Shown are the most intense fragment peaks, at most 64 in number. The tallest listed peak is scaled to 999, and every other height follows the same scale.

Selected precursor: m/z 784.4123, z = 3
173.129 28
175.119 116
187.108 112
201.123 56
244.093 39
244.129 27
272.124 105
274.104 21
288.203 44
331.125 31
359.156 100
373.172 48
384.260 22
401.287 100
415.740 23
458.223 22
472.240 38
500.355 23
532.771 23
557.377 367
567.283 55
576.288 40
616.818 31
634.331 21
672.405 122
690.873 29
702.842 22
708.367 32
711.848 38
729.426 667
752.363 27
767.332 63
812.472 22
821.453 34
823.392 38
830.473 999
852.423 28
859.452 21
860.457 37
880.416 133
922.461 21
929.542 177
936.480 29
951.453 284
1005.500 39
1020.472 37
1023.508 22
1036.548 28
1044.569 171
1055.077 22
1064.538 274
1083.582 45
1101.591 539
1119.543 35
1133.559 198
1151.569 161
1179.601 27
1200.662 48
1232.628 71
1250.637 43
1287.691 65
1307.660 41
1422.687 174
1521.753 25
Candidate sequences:
#1 GADSGIEHLALSVGDVTGDGVLIR [near certain, 99%]
Explained intensity: 92% | Backbone bonds with an ion: 18 of 23 | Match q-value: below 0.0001 | Protein match: GTP cyclohydrolase-2 (ribA, Q0K0W1) | Protein's organism: Cupriavidus necator | Residues the ladder does not order: G1-D3, G5-H8
Annotation: y1 at 175.12, y2 at 288.20, y3 at 401.29, y4 at 500.36, y5 at 557.38, y6 at 672.41, y7 at 729.43, y8 at 830.47, y8^2+ at 415.74, y9 at 929.54, y10 at 1044.57, y11 at 1101.59, y12 at 1200.66, y13 at 1287.69, b3 at 244.09, b4 at 331.13, b8 at 767.33, b9 at 880.42, b10 at 951.45, b11 at 1064.54, b11^2+ at 532.77, b12 at 1151.57, b12^2+ at 576.29, b13 at 1250.64, b14 at 1307.66, b15 at 1422.69, b15^2+ at 711.85, b16 at 1521.75, y3-17 at 384.26, y11-18 at 1083.58, b12-18 at 1133.56, b12-18^2+ at 567.28, b13-18 at 1232.63, b13-18^2+ at 616.82, b15-18^2+ at 702.84, b22-18^2+ at 1023.51, a9 at 852.42, a11 at 1036.55, internal LS-28 at 173.13, internal SV at 187.11, internal LS at 201.12, internal SVG at 244.13, internal VGD at 272.12, internal ADS at 274.10, internal SVGD at 359.16, internal DSGI at 373.17

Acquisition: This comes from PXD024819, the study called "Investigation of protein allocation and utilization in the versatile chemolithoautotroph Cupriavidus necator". The sample was obtained from Cupriavidus necator H16. Experimental condition: strain: H16 (DSM 428); genome: GCA_000009285.2; material: whole cells; setting: chemostat steady state; medium: minimal medium, ammonium limitation (fructose carbon source); dilution rate: 0.25 per hour. Protein digestion was performed with trypsin. Acquisition details: instrument Q Exactive HF, fragmentation HCD.